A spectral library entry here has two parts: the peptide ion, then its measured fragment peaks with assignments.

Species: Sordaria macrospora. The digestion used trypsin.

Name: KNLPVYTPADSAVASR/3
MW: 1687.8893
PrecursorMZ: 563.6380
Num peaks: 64
120.08 3
129.10 11
136.08 28 immonium Y
141.10 9 internal PA-CO
147.08 3
169.10 7 internal PA
169.13 4 internal PV-CO
171.11 3 internal AV
175.12 8 y1
197.13 5 internal PV
201.12 2
226.12 2 b2-NH3
227.10 2
244.13 8
245.13 2 y2-NH3
262.15 4 y2
284.12 11 internal PAD
333.19 12 y3
338.22 3 b3-H2O
339.20 2 b3-NH3
356.23 6 b3
360.19 6 internal PVY
371.16 3 internal PADS
385.22 3
385.73 2
400.23 8
428.22 3 y9-H2O^2
432.26 24 y4
439.26 2
442.19 2 internal PADSA
461.24 6 internal PVYT
503.29 12 y5
514.27 6
524.35 2 a5
533.80 2
535.33 2 b5-NH3
552.35 28 b5
584.32 2
590.33 33 y6
602.33 2
613.34 9
633.86 3
658.33 2 y13-H2O^2
685.36 2
698.39 5 b6-NH3
705.35 46 y7
715.42 24 b6
729.39 4
758.37 4
772.44 3
776.39 28 y8
781.42 3
788.46 3
798.45 9 b7-H2O
799.44 5
800.44 3
816.46 21 b7
855.43 6 y9-H2O
858.43 3
873.44 100 y9
953.51 3
974.49 3 y10
1013.51 6
1169.65 5
Probability: 99%

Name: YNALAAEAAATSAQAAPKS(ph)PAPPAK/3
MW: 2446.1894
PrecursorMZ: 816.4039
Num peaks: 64
175.12 5
201.09 5 internal AE
233.09 9
256.17 5 internal ALA
261.09 10 b2-NH3
272.12 6 internal AAE
278.11 79 b2
284.16 8
299.17 8 internal NAL
304.13 7
315.20 8 y3
343.16 8 internal AAEA
349.15 85 b3
353.18 5
370.21 7 internal NALA
394.25 9 y4-H2O
402.20 5
412.25 100 y4
414.20 6
417.21 18
420.19 10
462.23 7 b4
488.25 10
533.27 6 b5
555.29 5
559.29 7
561.24 8 internal PKS(ph)PA
580.35 29 y6
649.37 16 y7-H3PO4
655.30 6
747.34 5 y7
807.90 8
809.44 6
858.42 9 y8-NH3
872.41 6
874.52 17 y9-H3PO4
909.47 8
922.94 5
943.44 7
945.01 10
945.54 9 y10-H3PO4
958.46 11
972.49 51 y9
993.49 6 y21^2
993.99 17
1016.58 7 y11-H3PO4
1017.57 5
1043.53 17 y10
1050.52 5
1086.04 7
1105.47 6
1114.57 14 y11
1127.59 7
1204.59 10
1218.55 6
1225.58 9 y12-NH3
1230.68 11
1231.67 14
1314.65 5
1401.67 5
1403.76 5 y15-H3PO4
1502.72 7
1575.70 5
1643.79 6 y17
Probability: 99%

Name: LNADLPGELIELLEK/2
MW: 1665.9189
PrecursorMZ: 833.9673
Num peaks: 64
120.08 3
126.50 1
129.10 1 y1-H2O
147.11 1 y1
159.09 4
169.13 5
175.12 2
183.11 3
186.09 10 internal NA
197.13 6
200.14 1 a2
211.11 3 b2-NH3
213.09 1
227.18 1 internal LI
228.13 17 b2
240.13 1
243.14 1
244.17 4
276.16 1 y2
284.12 4 internal PGE
296.20 6
299.17 5 b3
300.15 3 internal ADL
301.11 11 internal NAD
301.84 2
325.19 2
356.22 2 internal ELI
367.23 1
369.18 1
386.21 2
389.24 2 y3
396.19 2 b4-H2O
397.16 8
414.20 21 b4
439.25 2
465.23 2
471.27 2
482.26 5
499.29 5 a5
502.32 4 y4
510.29 6 internal PGELI
527.28 6 b5
538.32 2
570.83 7 y10^2
631.37 7 y5
639.33 7 internal PGELIE
724.42 2
744.45 6 y6
752.42 10
837.50 2
857.53 5 y7
865.50 8
902.21 1
994.54 6
1028.60 3
1043.59 6 y9
1090.33 1
1129.63 7
1140.65 100 y10
1141.64 4
1228.70 5
1253.72 8 y11
1368.76 9 y12
1439.77 7
Probability: 99%

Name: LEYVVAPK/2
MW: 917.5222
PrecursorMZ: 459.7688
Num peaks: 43
70.06 6 immonium P
72.08 7 immonium V
84.04 3 immonium E-H2O
84.08 5 immonium K-NH3
86.10 100 immonium L/I
102.05 9 immonium E
120.08 1
126.45 1
126.46 1
129.10 8 y1-H2O
130.09 3 y1-NH3
136.08 15 immonium Y
147.11 7 y1
197.13 6
199.14 1 internal VV
215.14 79 a2
226.15 11 y2-H2O
235.14 11 internal YV-CO
243.13 40 b2
244.17 62 y2
263.14 15 internal YV
270.18 3 internal VVA
293.11 1 internal EY
301.84 2
315.20 28 y3
334.17 2
362.21 12 internal YVV
374.17 1 internal EYV-H2O
392.18 4 internal EYV
405.25 3
406.20 4 b3
414.27 18 y4
433.24 4 internal YVVA
463.22 2
491.25 2 internal EYVV
513.34 13 y5
562.28 2
642.69 1
676.40 52 y6
787.43 1 y7-H2O
805.44 10 y7
891.85 1
909.71 1
Probability: 99%